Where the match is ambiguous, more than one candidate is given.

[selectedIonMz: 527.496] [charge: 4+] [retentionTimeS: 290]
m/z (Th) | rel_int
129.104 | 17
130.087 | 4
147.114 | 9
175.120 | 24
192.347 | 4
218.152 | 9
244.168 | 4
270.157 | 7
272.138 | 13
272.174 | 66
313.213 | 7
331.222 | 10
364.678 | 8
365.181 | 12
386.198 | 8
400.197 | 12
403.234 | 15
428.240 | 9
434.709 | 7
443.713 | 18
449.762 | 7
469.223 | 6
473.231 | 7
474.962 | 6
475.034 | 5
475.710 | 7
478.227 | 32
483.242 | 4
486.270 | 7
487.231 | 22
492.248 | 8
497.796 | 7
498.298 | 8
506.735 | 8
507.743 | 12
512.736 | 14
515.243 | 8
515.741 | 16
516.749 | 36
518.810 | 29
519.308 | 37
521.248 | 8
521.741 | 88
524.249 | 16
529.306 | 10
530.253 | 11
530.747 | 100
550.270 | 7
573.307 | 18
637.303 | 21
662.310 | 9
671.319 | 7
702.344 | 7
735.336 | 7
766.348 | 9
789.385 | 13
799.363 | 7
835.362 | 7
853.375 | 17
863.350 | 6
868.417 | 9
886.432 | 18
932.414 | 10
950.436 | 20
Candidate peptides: {"RRN[Deamidated]DGQASSSPPSESM[Oxidation]GQAK": "98%"}
Molecular formula: C81H135N29O35S
Calculated monoisotopic mass: 2105.9396 Da
Backbone bonds with an ion: 16 of 19
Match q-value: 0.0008
Protein match: Protein SLX4IP (SLX4IP, Q5VYV7)
Residues: 204-223
Order not shown by the fragments: G5-Q6, G17-Q18
Fragment assignments:
530.747  b10++
521.741  b10-H2O++
478.227  b9-H2O++
487.231  b9++
637.303  y6
950.436  y9
443.713  b8++
573.307  y6-CH4SO
886.432  y9-CH4SO
129.104  y1-H2O
853.375  y8
524.249  y10++
403.234  y4
789.385  y8-CH4SO
272.138  b4++
400.197  b7++
932.414  y9-H2O
147.114  y1
662.310  b13-H2O++
428.240  b3
868.417  b8-H2O
218.152  y2
766.348  y7
515.243  y10-H2O++
364.678  b6++
492.248  y10-CH4SO++
313.213  b2
434.709  b8-H2O++
702.344  y7-CH4SO
835.362  y8-H2O
486.270  y5-CH4SO
671.319  b13++
550.270  y5
130.087  y1-NH3

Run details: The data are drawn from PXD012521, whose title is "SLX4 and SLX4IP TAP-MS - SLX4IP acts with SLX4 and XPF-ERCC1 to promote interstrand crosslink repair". Taxon: Homo sapiens. The sample: strain: HEK293T; material: cells; genotype: stable expression of C-terminal SFB-tagged SLX4IP; treatment: untreated; extract: tandem affinity purification (streptavidin and S-protein beads). Peptides were generated by digestion with trypsin. Precursors were fragmented using HCD; instrument: Q Exactive.